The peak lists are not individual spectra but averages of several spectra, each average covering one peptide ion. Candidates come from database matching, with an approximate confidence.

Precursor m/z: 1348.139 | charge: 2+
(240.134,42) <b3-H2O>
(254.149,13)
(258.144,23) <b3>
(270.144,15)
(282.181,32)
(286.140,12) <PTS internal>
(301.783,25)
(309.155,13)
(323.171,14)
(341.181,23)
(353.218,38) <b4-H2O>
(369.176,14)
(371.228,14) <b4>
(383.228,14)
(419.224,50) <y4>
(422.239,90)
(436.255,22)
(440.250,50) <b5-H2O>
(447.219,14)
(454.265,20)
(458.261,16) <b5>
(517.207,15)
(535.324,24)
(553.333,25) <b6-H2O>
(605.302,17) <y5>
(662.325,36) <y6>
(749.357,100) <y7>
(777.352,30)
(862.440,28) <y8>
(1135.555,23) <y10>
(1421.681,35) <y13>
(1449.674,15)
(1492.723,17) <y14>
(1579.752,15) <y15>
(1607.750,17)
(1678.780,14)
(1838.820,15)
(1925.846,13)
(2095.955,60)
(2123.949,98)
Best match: VASISLPTSC(+86.00)ASAGTQC(+57.02)LISGWGNTK 0.90
Modifications: malonylation on C10 and carbamidomethylation on C17
Elemental formula: C113H183N31O41S2
Theoretical neutral mass: 2694.2629 Da
Order not shown by the fragments: V1-S3, L6-A11, G14-Q16, C17-L18, G23-K26

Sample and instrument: The sample is from Escherichia coli. Fragmentation technique: HCD.